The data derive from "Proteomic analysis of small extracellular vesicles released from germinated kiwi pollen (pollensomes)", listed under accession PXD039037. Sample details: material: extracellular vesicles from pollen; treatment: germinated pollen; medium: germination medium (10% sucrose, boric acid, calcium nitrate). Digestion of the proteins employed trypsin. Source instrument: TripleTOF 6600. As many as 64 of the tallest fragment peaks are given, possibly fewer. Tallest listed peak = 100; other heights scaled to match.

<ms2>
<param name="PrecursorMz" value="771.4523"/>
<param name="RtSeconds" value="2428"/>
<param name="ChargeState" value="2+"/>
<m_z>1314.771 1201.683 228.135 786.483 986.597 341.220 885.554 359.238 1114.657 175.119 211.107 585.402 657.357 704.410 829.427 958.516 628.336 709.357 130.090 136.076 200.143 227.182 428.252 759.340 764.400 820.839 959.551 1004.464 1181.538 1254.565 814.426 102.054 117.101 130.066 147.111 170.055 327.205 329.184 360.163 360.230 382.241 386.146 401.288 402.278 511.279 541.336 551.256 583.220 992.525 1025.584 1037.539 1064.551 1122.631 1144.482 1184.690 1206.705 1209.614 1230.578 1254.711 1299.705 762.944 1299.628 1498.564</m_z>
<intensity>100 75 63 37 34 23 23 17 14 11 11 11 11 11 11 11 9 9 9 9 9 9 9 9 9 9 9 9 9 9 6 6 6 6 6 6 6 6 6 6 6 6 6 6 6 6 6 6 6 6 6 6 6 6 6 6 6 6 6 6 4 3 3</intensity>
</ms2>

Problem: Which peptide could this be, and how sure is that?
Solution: VQLSQTVNSLLALR 99%

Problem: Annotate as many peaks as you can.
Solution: 175.119 = y1 | 200.143 = a2 | 211.107 = b2-NH3 | 228.135 = b2 | 329.184 = internal-QLS | 341.220 = b3 | 359.238 = y3 | 428.252 = b4 | 585.402 = y5 | 657.357 = b6 | 762.944 = parent-NH3(2+) | 786.483 = y7 | 885.554 = y8 | 986.597 = y9 | 1114.657 = y10 | 1201.683 = y11 | 1254.711 = b12 | 1314.771 = y12

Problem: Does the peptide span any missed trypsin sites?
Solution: No missed sites.

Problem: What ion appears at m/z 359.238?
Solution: The ion y3 gives the peak at m/z 359.238; it corresponds to the last 3 residues (ALR), charge 1+.